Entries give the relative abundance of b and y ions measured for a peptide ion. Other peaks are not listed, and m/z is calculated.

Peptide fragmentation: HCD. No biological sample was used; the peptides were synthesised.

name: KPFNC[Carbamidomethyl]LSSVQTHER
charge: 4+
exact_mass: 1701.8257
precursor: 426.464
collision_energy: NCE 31
Mz: [943.459, 856.427, 769.395, 760.381, 670.327, 647.297, 542.268, 528.775, 487.266, 472.233, 467.231, 441.220, 428.717, 385.201, 373.223, 335.667, 324.152, 304.162, 286.147, 271.638, 257.137, 244.137, 226.155, 221.114, 175.119]
RelativeIntensity: [6.00, 7.00, 27.00, 5.00, 100.00, 79.98, 91.02, 4.00, 25.00, 99.02, 1.00, 37.99, 37.01, 37.99, 11.00, 18.99, 13.00, 20.00, 1.00, 2.00, 4.00, 8.00, 18.99, 4.00, 27.00]
label: ["y8", "y7", "y6", "b6", "y5", "b5", "y4", "y9 2+", "b4", "y8 2+", "b12 3+", "y3", "y7 2+", "y6 2+", "b3", "y5 2+", "b5 2+", "y2", "y7 3+", "y4 2+", "y6 3+", "b4 2+", "b2", "y3 2+", "y1"]

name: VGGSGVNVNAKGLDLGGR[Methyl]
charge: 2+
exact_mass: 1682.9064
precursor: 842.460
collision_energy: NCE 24
Mz: [1268.659, 1227.680, 1153.632, 1113.637, 1014.569, 983.527, 900.526, 855.432, 829.489, 792.926, 784.395, 764.416, 735.905, 701.394, 692.389, 670.352, 663.878, 614.344, 571.283, 531.289, 457.241, 416.262, 358.172, 303.178, 301.151]
RelativeIntensity: [64.99, 58.01, 14.00, 27.00, 75.98, 35.01, 28.00, 25.00, 34.01, 33.01, 16.00, 52.00, 20.00, 81.01, 20.00, 24.00, 5.00, 18.99, 16.00, 7.00, 18.01, 100.00, 15.00, 17.00, 6.00]
label: ["b14", "y12", "b13", "y11", "y10", "b11", "y9", "b10", "y8", "y17 2+", "b9", "y16 2+", "y15 2+", "y7", "y14 2+", "b8", "y13 2+", "y12 2+", "b7", "y5", "b6", "y4", "b5", "y3", "b4"]

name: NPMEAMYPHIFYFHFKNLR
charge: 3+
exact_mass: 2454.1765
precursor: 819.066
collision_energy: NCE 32
Mz: [1618.864, 1384.752, 1271.668, 1124.600, 1122.548, 1057.027, 992.506, 961.537, 956.988, 891.467, 814.468, 809.936, 761.409, 692.880, 677.409, 543.223, 530.341, 472.186, 407.738, 402.246, 343.143, 212.103, 175.119]
RelativeIntensity: [5.26, 13.16, 36.84, 23.68, 10.53, 28.96, 31.57, 21.06, 13.16, 15.78, 18.42, 100.00, 28.96, 13.16, 15.78, 10.53, 7.89, 10.53, 2.63, 2.63, 21.06, 21.06, 13.16]
label: ["y12", "y10", "y9", "y8", "y17 2+", "y16 2+", "y15 2+", "y7", "y14 2+", "y13 2+", "y6", "y12 2+", "y11 2+", "y10 2+", "y5", "b5", "y4", "b4", "y6 2+", "y3", "b3", "b2", "y1"]

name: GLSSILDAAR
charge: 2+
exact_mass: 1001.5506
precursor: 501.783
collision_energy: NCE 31
Mz: [832.452, 745.420, 658.388, 545.304, 458.261, 432.220, 345.177, 329.698, 317.193, 258.145, 246.156, 175.119, 171.113]
RelativeIntensity: [70.02, 32.01, 30.00, 100.00, 2.00, 39.99, 4.00, 4.00, 30.00, 9.00, 3.00, 8.00, 33.01]
label: ["y8", "y7", "y6", "y5", "b5", "y4", "b4", "y6 2+", "y3", "b3", "y2", "y1", "b2"]

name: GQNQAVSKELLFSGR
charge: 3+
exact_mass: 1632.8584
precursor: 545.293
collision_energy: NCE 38
Mz: [1206.684, 1135.647, 1055.548, 1036.579, 949.547, 942.464, 821.452, 724.896, 692.409, 685.326, 667.875, 603.846, 598.294, 579.325, 568.327, 528.278, 518.793, 499.226, 475.277, 466.241, 428.189, 319.172, 300.130, 233.624, 232.140, 186.087, 175.119]
RelativeIntensity: [10.00, 13.00, 3.00, 37.99, 11.00, 7.00, 48.00, 4.00, 46.00, 1.00, 2.00, 10.00, 2.00, 75.00, 5.00, 2.00, 11.00, 3.00, 8.00, 100.00, 2.00, 36.01, 8.00, 2.00, 9.00, 37.01, 17.00]
label: ["y11", "y10", "b10", "y9", "y8", "b9", "y7", "y13 2+", "y6", "b7", "y12 2+", "y11 2+", "b6", "y5", "y10 2+", "b10 2+", "y9 2+", "b5", "y8 2+", "y4", "b4", "y3", "b3", "y4 2+", "y2", "b2", "y1"]

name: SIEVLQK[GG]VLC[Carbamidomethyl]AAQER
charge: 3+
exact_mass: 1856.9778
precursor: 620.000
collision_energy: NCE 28
Mz: [1316.674, 1188.615, 1124.667, 1011.583, 946.477, 912.515, 847.409, 829.438, 764.917, 734.325, 715.383, 670.377, 658.841, 594.811, 574.294, 542.318, 506.295, 503.257, 473.742, 456.761, 432.220, 429.234, 424.208, 367.666, 330.166, 304.162, 201.123, 175.119]
RelativeIntensity: [3.00, 11.00, 2.00, 12.00, 25.00, 9.00, 60.99, 100.00, 32.01, 85.01, 62.99, 5.00, 29.00, 25.00, 41.99, 9.00, 3.00, 24.00, 3.00, 4.00, 15.00, 21.00, 11.00, 10.00, 37.01, 6.00, 58.01, 6.00]
label: ["y10", "y9", "b9", "b8", "y8", "b7", "y7", "y13 2+", "y12 2+", "y6", "y11 2+", "b6", "y10 2+", "y9 2+", "y5", "b5", "b8 2+", "y4", "y8 2+", "b7 2+", "y3", "b4", "y7 2+", "y6 2+", "b3", "y2", "b2", "y1"]

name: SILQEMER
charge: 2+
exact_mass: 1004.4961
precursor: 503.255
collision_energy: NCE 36
Mz: [805.387, 692.303, 564.245, 442.266, 435.202, 314.207, 304.162, 201.123, 175.119]
RelativeIntensity: [100.00, 58.01, 45.00, 1.00, 22.00, 3.00, 6.00, 34.01, 25.00]
label: ["y6", "y5", "y4", "b4", "y3", "b3", "y2", "b2", "y1"]

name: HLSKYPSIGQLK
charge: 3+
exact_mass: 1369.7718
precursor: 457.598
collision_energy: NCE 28
Mz: [905.509, 742.446, 645.393, 629.341, 617.364, 612.840, 560.822, 558.361, 556.298, 517.306, 466.277, 463.758, 453.258, 445.277, 407.216, 388.255, 371.727, 363.700, 338.182, 315.174, 260.197, 251.150, 233.642, 147.113]
RelativeIntensity: [8.00, 66.02, 43.99, 16.00, 14.00, 5.00, 12.00, 22.00, 21.00, 3.00, 17.00, 5.00, 10.00, 26.00, 7.00, 1.00, 100.00, 14.00, 5.00, 31.01, 6.00, 38.99, 2.00, 14.00]
label: ["y8", "y7", "y6", "b5", "y11 2+", "b11 2+", "y10 2+", "y5", "b10 2+", "y9 2+", "b4", "b8 2+", "y8 2+", "y4", "b7 2+", "y3", "y7 2+", "b6 2+", "b3", "b5 2+", "y2", "b2", "b4 2+", "y1"]

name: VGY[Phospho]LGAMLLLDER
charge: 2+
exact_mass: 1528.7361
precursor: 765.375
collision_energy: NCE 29
Mz: [1430.675, 1373.653, 1226.589, 1130.624, 1111.562, 1017.540, 998.478, 960.518, 889.481, 885.394, 772.310, 758.441, 715.841, 687.330, 645.357, 641.269, 570.232, 532.273, 513.211, 419.188, 400.127, 304.162, 175.119, 157.097]
RelativeIntensity: [7.00, 6.00, 1.00, 37.01, 2.00, 100.00, 6.00, 23.00, 37.99, 9.00, 9.00, 34.01, 3.00, 1.00, 31.01, 9.00, 6.00, 22.00, 20.00, 18.01, 66.99, 25.00, 5.00, 4.00]
label: ["y12", "y11", "b11", "y10", "b10", "y9", "b9", "y8", "y7", "b8", "b7", "y6", "y12 2+", "y11 2+", "y5", "b6", "b5", "y4", "b4", "y3", "b3", "y2", "y1", "b2"]

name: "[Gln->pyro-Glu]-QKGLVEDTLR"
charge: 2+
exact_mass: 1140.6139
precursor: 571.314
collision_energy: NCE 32
Mz: [902.494, 845.473, 753.378, 732.389, 638.351, 633.320, 515.798, 509.308, 504.278, 410.240, 389.251, 297.156, 288.203, 240.134, 175.119]
RelativeIntensity: [58.98, 13.00, 4.00, 99.02, 3.00, 100.00, 4.00, 11.00, 27.00, 39.99, 30.00, 26.00, 4.00, 52.00, 16.00]
label: ["y8", "y7", "b7", "y6", "b6", "y5", "y9 2+", "b5", "y4", "b4", "y3", "b3", "y2", "b2", "y1"]

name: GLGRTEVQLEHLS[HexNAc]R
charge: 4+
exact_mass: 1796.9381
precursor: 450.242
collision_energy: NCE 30
Mz: [1083.579, 954.537, 841.453, 713.394, 614.326, 610.823, 543.283, 542.293, 477.772, 421.230, 384.235, 357.201, 307.666, 228.134, 175.119, 171.113]
RelativeIntensity: [29.00, 18.99, 66.02, 100.00, 60.99, 18.99, 2.00, 3.00, 9.00, 28.00, 6.00, 12.00, 5.00, 6.00, 14.00, 22.00]
label: ["b10", "b9", "b8", "b7", "b6", "b11 2+", "y7 2+", "b10 2+", "b9 2+", "b8 2+", "b4", "b7 2+", "b6 2+", "b3", "y1", "b2"]

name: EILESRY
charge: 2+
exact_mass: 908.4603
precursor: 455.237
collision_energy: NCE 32
Mz: [780.425, 667.341, 554.257, 425.214, 338.182, 334.174, 243.134, 182.081]
RelativeIntensity: [2.00, 100.00, 91.02, 75.00, 3.00, 5.00, 28.00, 11.00]
label: ["y6", "y5", "y4", "y3", "y2", "y5 2+", "b2", "y1"]